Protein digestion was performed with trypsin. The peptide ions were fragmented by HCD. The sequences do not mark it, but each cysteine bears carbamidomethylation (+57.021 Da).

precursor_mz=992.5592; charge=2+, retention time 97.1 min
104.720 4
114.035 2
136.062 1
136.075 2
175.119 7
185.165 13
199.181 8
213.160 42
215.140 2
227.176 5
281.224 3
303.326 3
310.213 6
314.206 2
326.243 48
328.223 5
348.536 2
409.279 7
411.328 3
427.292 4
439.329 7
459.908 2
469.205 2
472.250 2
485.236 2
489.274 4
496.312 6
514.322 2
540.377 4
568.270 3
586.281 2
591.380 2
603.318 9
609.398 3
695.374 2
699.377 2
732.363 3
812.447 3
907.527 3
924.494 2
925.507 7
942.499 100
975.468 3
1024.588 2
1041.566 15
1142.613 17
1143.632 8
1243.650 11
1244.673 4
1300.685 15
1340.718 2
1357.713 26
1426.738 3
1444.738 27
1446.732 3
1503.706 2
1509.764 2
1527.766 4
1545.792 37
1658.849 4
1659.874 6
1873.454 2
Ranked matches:
- IVLITSGGTTVPLENNTVR [0.99]
Modified residues: none
Calculated monoisotopic mass: 1983.1001 Da
Precursor error: +1.9 ppm
Intensity explained: 82%
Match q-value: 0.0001
Measured neutral mass: 1983.104 Da
Stretches of unproven order: I1-V2, P12-L13, N16-V18
Peak assignments: 942.499 (y8+) | 326.243 (b3+) | 213.160 (b2+) | 1545.792 (y15+) | 1444.738 (y14+) | 1357.713 (y13+) | 1142.613 (y10+) | 1041.566 (y9+) | 1300.685 (y12+) | 185.165 (a2+) | 1243.650 (y11+) | 603.318 (y5+) | 199.181 (int(LI-CO)) | 175.119 (y1+) | 439.329 (b4+) | 310.213 (int(VPL)) | 227.176 (int(LI)) | 328.223 (int(LIT)) | 1658.849 (y16+) | 489.274 (y4+) | 540.377 (b5+) | 427.292 (int(VLIT)) | 1527.766 (y15-H2O+) | 1426.738 (y14-H2O+) | 568.270 (int(PLENN)) | 732.363 (y6+) | 609.398 (b6-H2O+) | 215.140 (int(IT)) | 1024.588 (b11-H2O+) | 924.494 (y8-H2O+) | 472.250 (y4-NH3+)